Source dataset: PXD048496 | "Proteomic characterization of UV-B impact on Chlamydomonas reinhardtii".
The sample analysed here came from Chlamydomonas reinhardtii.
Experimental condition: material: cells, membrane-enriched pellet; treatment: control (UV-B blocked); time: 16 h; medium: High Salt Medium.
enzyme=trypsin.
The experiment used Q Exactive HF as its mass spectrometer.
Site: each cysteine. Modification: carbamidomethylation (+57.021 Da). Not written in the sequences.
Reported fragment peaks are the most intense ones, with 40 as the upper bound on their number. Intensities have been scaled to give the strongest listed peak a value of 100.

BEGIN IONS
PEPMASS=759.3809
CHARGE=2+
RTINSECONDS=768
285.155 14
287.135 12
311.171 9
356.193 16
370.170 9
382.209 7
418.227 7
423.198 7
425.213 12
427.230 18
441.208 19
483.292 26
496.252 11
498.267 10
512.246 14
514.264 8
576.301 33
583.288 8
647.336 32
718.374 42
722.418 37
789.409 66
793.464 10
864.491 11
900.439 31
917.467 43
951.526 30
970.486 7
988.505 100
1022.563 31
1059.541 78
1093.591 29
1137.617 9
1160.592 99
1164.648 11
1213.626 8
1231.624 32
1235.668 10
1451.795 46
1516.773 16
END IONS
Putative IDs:
- ASGAATAAQAAAGTAAEK, probability 0.99
PTMs: none; Monoisotopic mass: 1516.7481 Da; Mass error: -0.6 ppm; Bonds covered: 10 of 17; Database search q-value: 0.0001; Protein: SMP-LTD domain-containing protein (CHLRE_01g044600v5, A0A2K3E7M7); Taxon: Chlamydomonas reinhardtii; Observed mass: 1516.747 Da; Order taken from the database: A1-A4, G13-T14, A15-K18
Fragment matches:
y11	988.505
y13	1160.592
y12	1059.541
y9	789.409
y10	917.467
y8	718.374
y6	576.301
y14	1231.624
y7	647.336
y10-NH3	900.439
b6-H2O	441.208
b7-H2O	512.246
b4	287.135
b8-H2O	583.288
y14-H2O	1213.626
y11-H2O	970.486
y4	418.227